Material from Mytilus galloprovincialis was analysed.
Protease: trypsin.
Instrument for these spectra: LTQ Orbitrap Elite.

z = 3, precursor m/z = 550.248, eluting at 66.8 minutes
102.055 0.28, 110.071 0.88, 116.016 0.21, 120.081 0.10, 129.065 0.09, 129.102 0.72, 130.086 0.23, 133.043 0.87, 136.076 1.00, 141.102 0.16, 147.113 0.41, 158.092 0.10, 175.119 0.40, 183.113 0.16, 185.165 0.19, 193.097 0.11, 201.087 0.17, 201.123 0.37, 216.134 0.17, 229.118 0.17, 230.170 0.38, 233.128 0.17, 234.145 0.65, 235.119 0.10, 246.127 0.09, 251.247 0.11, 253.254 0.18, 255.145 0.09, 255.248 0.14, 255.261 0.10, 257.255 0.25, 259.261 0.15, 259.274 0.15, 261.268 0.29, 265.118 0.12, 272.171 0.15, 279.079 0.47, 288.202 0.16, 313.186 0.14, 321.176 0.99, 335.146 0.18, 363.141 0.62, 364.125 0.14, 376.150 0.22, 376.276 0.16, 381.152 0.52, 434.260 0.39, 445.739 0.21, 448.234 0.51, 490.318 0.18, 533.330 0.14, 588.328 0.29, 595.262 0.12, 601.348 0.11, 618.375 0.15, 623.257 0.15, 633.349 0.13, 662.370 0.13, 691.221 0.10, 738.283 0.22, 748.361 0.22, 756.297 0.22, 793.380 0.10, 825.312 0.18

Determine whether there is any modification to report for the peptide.
Yes. On the peptide: carbamidomethylation on C7.

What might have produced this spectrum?
ENHPYDC[Carbamidomethyl]AEVISSK
Confidence: 99%
Competing matches: none in contention

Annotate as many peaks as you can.
102.055 = a1, 110.071 = imm(H), 129.102 = y1-H2O, 130.086 = y1-NH3, 133.043 = imm(C(cam)), 136.076 = imm(Y), 147.113 = y1, 183.113 = int(IS-H2O), 201.087 = int(AE), 201.123 = int(IS), 216.134 = y2-H2O, 229.118 = int(EV), 234.145 = y2, 235.119 = int(HP), 321.176 = y3, 363.141 = b3-H2O, 364.125 = b3-NH3, 376.150 = int(PYD), 381.152 = b3, 434.260 = y4, 533.330 = y5, 623.257 = b5-H2O, 662.370 = y6, 738.283 = b6-H2O, 756.297 = b6